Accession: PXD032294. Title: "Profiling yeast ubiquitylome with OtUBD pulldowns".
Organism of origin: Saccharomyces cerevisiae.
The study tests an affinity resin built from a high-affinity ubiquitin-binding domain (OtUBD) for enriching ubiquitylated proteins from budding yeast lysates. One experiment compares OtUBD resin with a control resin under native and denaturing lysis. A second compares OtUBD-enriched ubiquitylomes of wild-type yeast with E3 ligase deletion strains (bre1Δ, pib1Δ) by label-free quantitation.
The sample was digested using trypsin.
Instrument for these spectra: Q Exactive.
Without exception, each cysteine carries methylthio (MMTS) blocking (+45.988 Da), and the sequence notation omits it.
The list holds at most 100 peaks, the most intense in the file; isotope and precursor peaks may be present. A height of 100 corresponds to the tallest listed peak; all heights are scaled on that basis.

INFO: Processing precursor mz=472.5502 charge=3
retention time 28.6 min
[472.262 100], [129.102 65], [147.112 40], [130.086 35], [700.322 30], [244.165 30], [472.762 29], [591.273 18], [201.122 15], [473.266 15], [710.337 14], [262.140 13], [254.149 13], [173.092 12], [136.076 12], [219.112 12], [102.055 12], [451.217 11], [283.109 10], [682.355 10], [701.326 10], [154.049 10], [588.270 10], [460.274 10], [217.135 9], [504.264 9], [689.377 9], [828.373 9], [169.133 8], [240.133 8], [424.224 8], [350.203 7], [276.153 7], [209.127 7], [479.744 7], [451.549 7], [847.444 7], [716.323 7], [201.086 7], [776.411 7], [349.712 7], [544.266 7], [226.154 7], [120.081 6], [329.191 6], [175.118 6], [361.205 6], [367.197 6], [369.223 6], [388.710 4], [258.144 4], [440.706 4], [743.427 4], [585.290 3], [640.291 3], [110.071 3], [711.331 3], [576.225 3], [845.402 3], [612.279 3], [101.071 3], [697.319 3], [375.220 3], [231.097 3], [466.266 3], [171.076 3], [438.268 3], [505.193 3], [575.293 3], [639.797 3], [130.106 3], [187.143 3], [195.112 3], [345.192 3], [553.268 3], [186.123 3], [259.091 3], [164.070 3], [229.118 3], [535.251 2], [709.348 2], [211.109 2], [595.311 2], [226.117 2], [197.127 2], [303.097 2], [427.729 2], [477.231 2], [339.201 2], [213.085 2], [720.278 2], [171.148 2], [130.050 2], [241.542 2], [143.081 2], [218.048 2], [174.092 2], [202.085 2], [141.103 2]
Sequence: M(+15.99)YEEASGKEVEK 0.99
Mass error: +0.1 ppm
Matched intensity: 33%
Protein: 26S proteasome regulatory subunit RPN2 (RPN2, P32565)
Organism: Saccharomyces cerevisiae
Neutral mass: 1414.629 Da
Fragment assignments: 102.055 immonium E | 129.102 y1-H2O | 130.086 y1-NH3 | 130.106 y1-H2O isotope | 136.076 immonium Y | 147.112 y1 | 258.144 y2-H2O | 276.153 y2 | 283.109 a2 | 345.192 y6^2 | 375.220 y3 | 388.710 y7^2 | 424.224 y8^2 | 451.217 prec-CH4SO^3 | 451.549 prec-CH4SO^3 isotope | 479.744 y9-H2O^2 | 504.264 y4 | 505.193 b4-CH4SO | 544.266 y10-H2O^2 | 553.268 y10^2 | 576.225 b5-CH4SO | 689.377 y6 | 720.278 b7-CH4SO | 776.411 y7 | 847.444 y8
Likely also present: AERVEDQKVVDK [z=3] - 201.086 b2 | 262.140 y2 | 361.205 y3 | 460.274 y4 | 700.322 b6 | 828.373 b7